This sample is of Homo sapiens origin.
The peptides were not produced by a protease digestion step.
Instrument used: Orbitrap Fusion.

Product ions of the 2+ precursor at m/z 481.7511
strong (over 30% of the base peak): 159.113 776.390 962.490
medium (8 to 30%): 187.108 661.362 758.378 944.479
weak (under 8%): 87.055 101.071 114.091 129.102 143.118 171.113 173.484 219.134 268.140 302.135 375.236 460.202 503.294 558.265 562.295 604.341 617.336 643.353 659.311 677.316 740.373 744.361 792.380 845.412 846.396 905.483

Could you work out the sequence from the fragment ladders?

With a charge of 2+, the precursor at m/z 481.7511 amounts to 961.488 Da as a neutral molecule.

The y series is read from the C-terminus and starts from water plus a proton (19.018):
y2 219.134: +200.116 = tentatively L/I + S, or T + V, order unknown
y3 375.236: +156.102 = R
y4 503.294: +128.058 = Q
y5 604.341: +101.047 = T
y6 661.362: +57.021 = G
y7 776.390: +115.028 = D
Gap between the last y ion and the whole peptide (MH+): 186.10 = tentatively S + V, order unknown

b series read N-terminus first; origin at a proton (1.007):
b2 187.108: +186.101 = tentatively S + V, order unknown
b3 302.135: +115.027 = D
b5 460.202: +158.067 = tentatively A + S, or G + T, order unknown
b7 744.361: +284.159 = tentatively Q + R, order unknown
b8 845.412: +101.051 = T
Final b -> MH+ less water: 99.07 = V

What the steps support is [186.101 Da]DGTQRTV; they leave the rest open.

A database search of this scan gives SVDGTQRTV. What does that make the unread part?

186.101 Da is SV, whose residues add up to 186.100.
The whole peptide comes to 961.483 Da, against 961.488 measured.

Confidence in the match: very strong, 99%
Interpreted peaks:
| m/z | ion |
|---|---|
| 219.134 | y2 |
| 375.236 | y3 |
| 503.294 | y4 |
| 604.341 | y5 |
| 661.362 | y6 |
| 776.390 | y7 |
| 187.108 | b2 |
| 302.135 | b3 |
| 460.202 | b5 |
| 744.361 | b7 |
| 845.412 | b8 |
| 643.353 | y6-H2O |
| 758.378 | y7-H2O |
| 159.113 | a2 |
| 962.490 | prec |
| 101.071 | imm. Q |